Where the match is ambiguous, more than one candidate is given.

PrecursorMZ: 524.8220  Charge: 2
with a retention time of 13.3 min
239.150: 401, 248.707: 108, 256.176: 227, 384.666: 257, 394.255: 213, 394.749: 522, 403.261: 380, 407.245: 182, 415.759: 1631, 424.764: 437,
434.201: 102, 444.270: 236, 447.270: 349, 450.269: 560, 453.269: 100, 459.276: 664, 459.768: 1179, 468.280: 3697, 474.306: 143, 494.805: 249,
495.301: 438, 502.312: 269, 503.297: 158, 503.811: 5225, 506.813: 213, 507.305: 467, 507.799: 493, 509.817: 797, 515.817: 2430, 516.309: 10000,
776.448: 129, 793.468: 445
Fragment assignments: y4 (474.306) | y6 (793.468) | b2 (256.176) | b6++ (415.759) | b7++ (459.276) | y6-NH3 (776.448) | b2-NH3 (239.150) | b6-NH3++ (407.245) | b7-H2O++ (450.269) | parent-H2O++ (515.817) | parent-NH3++ (516.309)
Possible sequences:
1. VRYRVRSL	99%
PTMs: none
Chemical formula: C46H81N17O11
Monoisotopic mass: 1047.6301 Da
Bond coverage: 4 of 7
Protein: Protamine-2 (PRM2, P04554)
Protein positions: 2-9
Taxon: Homo sapiens

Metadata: Species: Homo sapiens. Experimental condition: material: sperm; extract: acid-extracted protamines, gel bands of protamine 1 and 2. Digestion was done with chymotrypsin. The peptides were measured on Orbitrap Fusion Lumos.